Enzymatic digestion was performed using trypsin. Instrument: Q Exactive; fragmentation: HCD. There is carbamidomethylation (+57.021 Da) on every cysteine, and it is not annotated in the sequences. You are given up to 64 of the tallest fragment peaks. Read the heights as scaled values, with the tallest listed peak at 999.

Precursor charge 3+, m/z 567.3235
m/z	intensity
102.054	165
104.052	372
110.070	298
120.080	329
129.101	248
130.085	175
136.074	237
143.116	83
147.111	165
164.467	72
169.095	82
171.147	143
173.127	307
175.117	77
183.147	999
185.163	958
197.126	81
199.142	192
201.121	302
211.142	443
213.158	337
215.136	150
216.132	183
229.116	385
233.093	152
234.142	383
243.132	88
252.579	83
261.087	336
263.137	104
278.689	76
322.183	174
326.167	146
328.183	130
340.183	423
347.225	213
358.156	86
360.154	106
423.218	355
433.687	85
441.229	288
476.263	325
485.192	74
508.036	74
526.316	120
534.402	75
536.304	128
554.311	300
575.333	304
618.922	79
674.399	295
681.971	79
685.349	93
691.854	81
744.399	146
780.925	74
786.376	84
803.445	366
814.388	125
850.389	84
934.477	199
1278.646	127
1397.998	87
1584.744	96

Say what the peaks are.
y1 147.111 | y2 234.142 | y3 347.225 | y4 476.263 | y5 575.333 | y6 674.399 | y7 803.445 | y8 934.477 | y13++ 744.399 | b2 213.158 | y1-H2O 129.101 | y1-NH3 130.085 | y2-H2O 216.132 | a2 185.163 | EVV internal 328.183 | PIE internal 340.183 | MEV internal 360.154 | PIET internal 441.229 | PIETL internal 554.311 | PIETLM internal 685.349 | Imm-E 102.054 | Imm-M 104.052

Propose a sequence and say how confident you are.
- LVPIETLMEVVELSK: confident